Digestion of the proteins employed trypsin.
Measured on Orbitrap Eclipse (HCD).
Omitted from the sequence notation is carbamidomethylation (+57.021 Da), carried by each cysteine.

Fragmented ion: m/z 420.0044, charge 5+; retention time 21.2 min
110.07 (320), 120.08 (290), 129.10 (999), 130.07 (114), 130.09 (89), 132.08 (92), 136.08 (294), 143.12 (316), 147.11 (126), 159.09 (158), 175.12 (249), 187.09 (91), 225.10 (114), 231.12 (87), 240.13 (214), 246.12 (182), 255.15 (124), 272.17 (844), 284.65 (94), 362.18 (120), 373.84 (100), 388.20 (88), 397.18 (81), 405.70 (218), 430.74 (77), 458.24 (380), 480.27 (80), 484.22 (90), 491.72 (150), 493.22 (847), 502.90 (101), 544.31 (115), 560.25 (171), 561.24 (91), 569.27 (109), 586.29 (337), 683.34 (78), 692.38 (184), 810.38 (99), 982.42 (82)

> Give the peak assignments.
175.12 (y1 +R), 272.17 (y2 +P), 458.24 (y4 +GE), 362.18 (y6++ +HQ), 810.38 (y7 +S), 405.70 (y7++), 491.72 (y9++ +GN(deam)), 560.25 (y10++ +H), 373.84 (y10+++), 255.15 (y2-NH3), 569.27 (y5-NH3), 284.65 (y5-H2O++), 397.18 (y7-NH3++), 225.10 (SH internal), 110.07 (Imm-H), 136.08 (Imm-Y), 159.09 (Imm-W)

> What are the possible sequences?
  IKEWYEKHGN(deam)SHQGEPR	95%

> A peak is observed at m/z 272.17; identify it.
The signal at m/z 272.17 corresponds to y2, namely the last 2 residues (PR), charge 1+.

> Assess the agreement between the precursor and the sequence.
Theoretical m/z = 420.0047, thus error = -0.7 ppm.

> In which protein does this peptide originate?
Keratin, type I cytoskeletal 10 (KRT10, P13645, Homo sapiens), residues 178 to 194.